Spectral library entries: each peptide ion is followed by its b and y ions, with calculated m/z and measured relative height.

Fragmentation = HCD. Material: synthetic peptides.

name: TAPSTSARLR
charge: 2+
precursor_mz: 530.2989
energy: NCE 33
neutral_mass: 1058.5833
m_z: [173.092,175.119,288.203,352.214,395.730,444.257,479.775,602.373,703.421,772.395,790.453,885.479,887.506]
ab: [0.08,0.12,0.02,0.02,0.02,1.00,0.14,0.03,0.03,0.01,0.04,0.03,0.12]
ann: ["b2","y1","y2","y6 2+","y7 2+","y8 2+","y9 2+","y5","y6","b8","y7","b9","y8"]

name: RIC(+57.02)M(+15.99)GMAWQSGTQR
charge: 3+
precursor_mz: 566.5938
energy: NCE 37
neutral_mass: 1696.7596
m_z: [175.119,289.133,317.644,404.225,430.223,461.247,511.722,548.279,577.258,634.280,676.337,765.320,836.358,862.417,933.454,1022.437]
ab: [0.38,0.12,0.10,0.04,0.09,0.27,0.02,1.00,0.03,0.52,0.59,0.32,0.55,0.25,0.17,0.05]
ann: ["y1","b4 2+","b5 2+","y3","b3","y4","b8 2+","y5","b4","b5","y6","b6","b7","y7","y8","b8"]

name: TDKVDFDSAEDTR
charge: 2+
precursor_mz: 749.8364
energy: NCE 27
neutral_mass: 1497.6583
m_z: [175.119,217.082,276.167,345.177,391.194,444.245,520.236,559.272,591.273,641.799,678.305,699.313,706.341,793.332,821.368,908.400,940.401,979.437,1055.428,1108.479,1154.496,1223.506,1282.591]
ab: [0.03,0.03,0.77,0.27,0.05,0.50,0.05,0.20,0.05,0.54,0.26,0.08,0.11,0.24,0.16,0.03,0.31,0.03,1.00,0.02,0.56,0.35,0.02]
ann: ["y1","b2","y2","b3","y3","b4","y4","b5","y5","y11 2+","y6","y12 2+","b6","y7","b7","b8","y8","b9","y9","b10","y10","b11","y11"]

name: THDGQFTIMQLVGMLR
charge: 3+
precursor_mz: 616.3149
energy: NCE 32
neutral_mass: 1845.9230
m_z: [175.119,239.114,288.170,288.203,354.141,394.172,411.162,419.243,450.714,476.265,516.234,539.221,575.333,580.264,636.806,686.289,688.417,787.337,816.476,873.445,900.421,947.516,1031.462,1060.601,1159.520,1272.604]
ab: [0.17,0.09,0.03,0.09,0.04,0.15,0.03,0.08,0.06,0.81,0.05,0.17,1.00,0.03,0.02,0.17,0.62,0.30,0.48,0.02,0.37,0.35,0.10,0.09,0.13,0.02]
ann: ["y1","b2","y5 2+","y2","b3","b7 2+","b4","y3","b8 2+","y4","b9 2+","b5","y5","b10 2+","b11 2+","b6","y6","b7","y7","y15 2+","b8","y8","b9","y9","b10","b11"]

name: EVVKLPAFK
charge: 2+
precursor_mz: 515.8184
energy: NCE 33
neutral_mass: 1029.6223
m_z: [147.113,229.118,294.181,352.229,365.218,401.763,451.297,462.271,569.366,575.355,703.450,737.456,802.519]
ab: [0.40,0.33,0.31,0.12,0.06,0.12,0.12,1.00,0.12,0.48,0.48,0.10,0.67]
ann: ["y1","b2","y2","y6 2+","y3","y7 2+","y8 2+","y4","b5","y5","y6","b7","y7"]

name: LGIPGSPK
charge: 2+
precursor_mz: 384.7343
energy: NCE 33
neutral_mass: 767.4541
m_z: [147.113,171.113,243.140,244.166,284.197,331.198,388.219,485.272,598.356,655.377]
ab: [0.24,0.13,0.15,0.53,0.01,0.12,0.09,1.00,0.03,0.12]
ann: ["y1","b2","y5 2+","y2","b3","y3","y4","y5","y6","y7"]

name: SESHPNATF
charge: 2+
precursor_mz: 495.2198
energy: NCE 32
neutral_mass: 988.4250
m_z: [166.086,217.082,267.134,304.114,326.638,362.156,412.680,441.173,538.226,549.267,652.269,723.306,773.358,824.353]
ab: [1.00,0.16,0.24,0.02,0.05,0.04,0.03,0.38,0.02,0.07,0.23,0.65,0.06,0.25]
ann: ["y1","b2","y2","b3","b6 2+","b7 2+","b8 2+","b4","b5","y5","b6","b7","y7","b8"]

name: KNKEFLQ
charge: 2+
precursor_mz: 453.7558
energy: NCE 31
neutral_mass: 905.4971
m_z: [147.076,243.145,260.160,324.179,371.240,380.721,389.708,407.229,500.283,647.351,664.366,760.435,778.409]
ab: [1.00,0.07,0.18,0.02,0.06,0.09,0.01,0.03,0.06,0.10,0.07,0.36,0.20]
ann: ["y1","b2","y2","b5 2+","b3","b6 2+","y6 2+","y3","b4","b5","y5","b6","y6"]

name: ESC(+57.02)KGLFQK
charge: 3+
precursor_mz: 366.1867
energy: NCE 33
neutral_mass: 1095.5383
m_z: [147.113,211.624,275.171,360.724,422.240,440.739,484.255,535.324,592.345,720.440]
ab: [0.83,0.14,0.41,0.06,1.00,0.13,0.06,0.08,0.44,0.11]
ann: ["y1","y3 2+","y2","y6 2+","y3","y7 2+","y8 2+","y4","y5","y6"]

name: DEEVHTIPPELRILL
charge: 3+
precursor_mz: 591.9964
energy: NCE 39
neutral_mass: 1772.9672
m_z: [132.102,245.077,245.186,305.627,356.151,374.119,427.279,473.188,475.805,514.371,610.247,627.455,711.294,756.498,824.378,853.551,950.603,1063.687,1164.735]
ab: [0.15,0.21,0.05,0.02,0.03,0.16,0.24,0.04,0.44,0.09,0.21,0.40,0.31,0.25,0.10,1.00,0.36,0.02,0.01]
ann: ["y1","b2","y2","b5 2+","b6 2+","b3","y7 2+","b4","y8 2+","y4","b5","y5","b6","y6","b7","y7","y8","y9","y10"]

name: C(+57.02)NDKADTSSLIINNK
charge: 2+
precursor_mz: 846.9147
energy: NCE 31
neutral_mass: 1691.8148
m_z: [147.113,261.156,275.081,375.199,390.108,488.283,490.193,518.203,546.735,589.240,601.367,603.277,652.364,704.267,709.878,714.451,801.483,805.315,888.515,892.346,979.379,989.563,1092.463,1104.589,1175.627,1205.547,1303.722,1318.631,1418.749,1432.674]
ab: [0.10,0.48,0.27,1.00,0.36,0.78,0.04,0.20,0.09,0.23,0.33,0.09,0.15,0.30,0.12,0.12,0.10,0.11,0.21,0.08,0.13,0.25,0.40,0.36,0.52,0.45,0.12,0.19,0.08,0.03]
ann: ["y1","y2","b2","y3","b3","y4","b9 2+","b4","b10 2+","b5","y5","b11 2+","y12 2+","b6","y13 2+","y6","y7","b7","y8","b8","b9","y9","b10","y10","y11","b11","y12","b12","y13","b13"]

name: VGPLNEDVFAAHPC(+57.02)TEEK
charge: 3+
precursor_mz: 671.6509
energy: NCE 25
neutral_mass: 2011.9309
m_z: [147.113,157.097,254.150,276.155,367.234,450.698,481.277,521.735,595.269,625.812,644.803,702.317,763.329,766.838,823.859,869.399,880.401,900.388,928.928,957.439,971.425,1042.462,1189.531]
ab: [0.05,0.08,0.11,0.14,0.05,0.05,0.03,0.08,0.14,0.05,0.14,0.41,0.35,0.35,1.00,0.05,0.30,0.08,0.22,0.30,0.05,0.05,0.05]
ann: ["y1","b2","b3","y2","b4","y7 2+","b5","y9 2+","y10 2+","b12 2+","y11 2+","y12 2+","y6","y13 2+","y14 2+","b16 2+","y15 2+","y7","y16 2+","y17 2+","y8","y9","y10"]

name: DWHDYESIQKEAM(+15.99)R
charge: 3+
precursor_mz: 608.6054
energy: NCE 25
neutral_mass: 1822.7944
m_z: [175.119,302.114,325.668,389.697,393.191,439.172,446.239,467.172,489.755,522.234,554.199,554.277,635.808,650.329,693.322,716.312,717.263,761.851,778.388,846.305,933.337,1046.421,1174.480]
ab: [0.08,0.21,0.13,0.16,0.16,0.39,0.05,0.05,0.34,0.42,0.16,0.08,0.32,0.47,0.97,0.05,0.05,1.00,0.24,0.18,0.24,0.08,0.11]
ann: ["y1","b2","y5 2+","y6 2+","y3","b3","y7 2+","b7 2+","y8 2+","y4","b4","y9 2+","y10 2+","y5","y11 2+","b11 2+","b5","y12 2+","y6","b6","b7","b8","b9"]